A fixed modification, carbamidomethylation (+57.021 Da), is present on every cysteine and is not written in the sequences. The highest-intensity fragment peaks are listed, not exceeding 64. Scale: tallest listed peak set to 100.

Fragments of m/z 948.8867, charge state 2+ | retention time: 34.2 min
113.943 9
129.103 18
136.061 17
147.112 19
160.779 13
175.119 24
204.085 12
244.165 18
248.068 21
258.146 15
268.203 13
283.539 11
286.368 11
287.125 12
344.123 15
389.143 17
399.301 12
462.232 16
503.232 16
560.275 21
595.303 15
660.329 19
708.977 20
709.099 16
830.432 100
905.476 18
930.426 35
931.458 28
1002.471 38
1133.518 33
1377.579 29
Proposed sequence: SCNSADEMGDGIGLEADR
Reliability: 90%
Also possible: -
Modifications: only the fixed ones
Molecular formula: C72H117N23O33S2
Calculated monoisotopic mass: 1895.7626 Da
Mass error: -2.0 ppm
Bonds covered: 7 of 17
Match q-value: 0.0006
Protein match: Moesin/ezrin/radixin homolog 1 (LOC100577364, A0A7M7MRB6)
Species: Apis mellifera
Ions assigned:
830.43 → y8
1002.47 → y10
1133.52 → y11
1377.58 → y13
175.12 → y1
248.07 → b2
660.33 → y6

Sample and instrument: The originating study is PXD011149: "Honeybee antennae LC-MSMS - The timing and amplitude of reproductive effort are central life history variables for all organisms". In terms of species, the sample is from Apis mellifera. Proteolysis: trypsin. Measured on Q Exactive.